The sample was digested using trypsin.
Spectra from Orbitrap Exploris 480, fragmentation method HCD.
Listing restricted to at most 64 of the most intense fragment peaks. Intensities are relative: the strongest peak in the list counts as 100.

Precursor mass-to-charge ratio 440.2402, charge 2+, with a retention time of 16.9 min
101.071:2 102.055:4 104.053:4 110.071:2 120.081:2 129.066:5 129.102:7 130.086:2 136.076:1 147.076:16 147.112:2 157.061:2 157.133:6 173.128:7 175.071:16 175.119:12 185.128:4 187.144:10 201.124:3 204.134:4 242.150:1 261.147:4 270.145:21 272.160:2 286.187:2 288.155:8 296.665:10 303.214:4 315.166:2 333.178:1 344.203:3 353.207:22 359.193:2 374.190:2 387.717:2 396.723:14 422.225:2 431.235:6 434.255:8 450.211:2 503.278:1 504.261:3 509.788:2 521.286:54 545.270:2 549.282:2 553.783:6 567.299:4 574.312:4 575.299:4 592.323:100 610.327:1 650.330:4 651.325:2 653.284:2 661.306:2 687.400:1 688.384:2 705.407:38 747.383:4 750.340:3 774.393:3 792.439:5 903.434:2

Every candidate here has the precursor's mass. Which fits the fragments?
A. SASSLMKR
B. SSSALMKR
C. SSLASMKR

(C)

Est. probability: 99%
Peak labels: y1 at 175.119; y2 at 303.214; y3 at 434.255; y4 at 521.286; y4++ at 261.147; y5 at 592.323; y5++ at 296.665; y6 at 705.407; y6++ at 353.207; y7 at 792.439; y7++ at 396.723; b2 at 175.071; b3 at 288.155; b4 at 359.193; y2-NH3 at 286.187; y4-H2O at 503.278; y4-NH3 at 504.261; y5-H2O at 574.312; y5-NH3 at 575.299; y6-H2O at 687.400; y6-NH3 at 688.384; y6-H2O++ at 344.203; y7-H2O++ at 387.717; b2-H2O at 157.061; b3-H2O at 270.145; a2 at 147.076; parent-H2O++ at 431.235; int(LA-CO) at 157.133; int(SL-CO) at 173.128; int(LA) at 185.128; int(SL) at 201.124; int(SLA) at 272.160; M immonium at 104.053